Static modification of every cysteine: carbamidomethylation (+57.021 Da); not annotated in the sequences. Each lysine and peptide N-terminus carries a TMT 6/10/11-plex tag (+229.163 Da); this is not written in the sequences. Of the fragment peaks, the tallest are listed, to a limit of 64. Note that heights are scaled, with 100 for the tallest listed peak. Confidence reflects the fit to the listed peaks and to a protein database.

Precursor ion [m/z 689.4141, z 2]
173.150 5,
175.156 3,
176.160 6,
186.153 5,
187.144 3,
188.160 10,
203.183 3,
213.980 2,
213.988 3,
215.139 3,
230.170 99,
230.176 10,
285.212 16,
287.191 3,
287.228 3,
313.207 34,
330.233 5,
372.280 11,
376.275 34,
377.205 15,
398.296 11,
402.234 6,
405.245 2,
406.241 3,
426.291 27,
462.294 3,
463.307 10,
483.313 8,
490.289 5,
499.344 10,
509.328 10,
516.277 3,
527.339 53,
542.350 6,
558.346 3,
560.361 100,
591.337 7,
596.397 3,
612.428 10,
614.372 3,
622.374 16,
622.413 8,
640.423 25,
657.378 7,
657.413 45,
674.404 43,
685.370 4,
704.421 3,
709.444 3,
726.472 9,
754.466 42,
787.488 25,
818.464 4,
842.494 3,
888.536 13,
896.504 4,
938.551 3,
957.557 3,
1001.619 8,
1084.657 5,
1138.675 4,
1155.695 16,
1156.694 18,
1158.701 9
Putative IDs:
#1 M(ox)LTINPSK	0.99
Formula: C55[13C]8H110N12[15N]2O17S
Matched intensity: 66%
Taxon: Mus musculus
Neutral mass: 1376.814 Da
Assigned peaks: 376.275 -> y1; 463.307 -> y2; 560.361 -> y3; 674.404 -> y4; 787.488 -> y5; 888.536 -> y6; 1001.619 -> y7; 377.205 -> b1; 490.289 -> b2; 591.337 -> b3; 704.421 -> b4; 818.464 -> b5; 542.350 -> y3-H2O; 657.378 -> y4-NH3; 426.291 -> b2-CH4SO; 527.339 -> b3-CH4SO; 640.423 -> b4-CH4SO; 754.466 -> b5-CH4SO; 938.551 -> b7-CH4SO; 462.294 -> a2; 657.413 -> precursor-CH4SO^2; 230.170 -> tag ion

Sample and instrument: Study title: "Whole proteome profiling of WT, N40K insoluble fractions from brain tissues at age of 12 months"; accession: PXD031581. Sample origin: Mus musculus. Recorded for this sample: run type: fraction series; material: hippocampus; time: 12 months of age; extract: RIPA-insoluble fraction (8 M urea, 2% SDS); tmt mix: wild type and N40K transgenic; fraction: 33. enzyme=trypsin. Fragmentation was carried out by HCD, with Q Exactive HF as the instrument.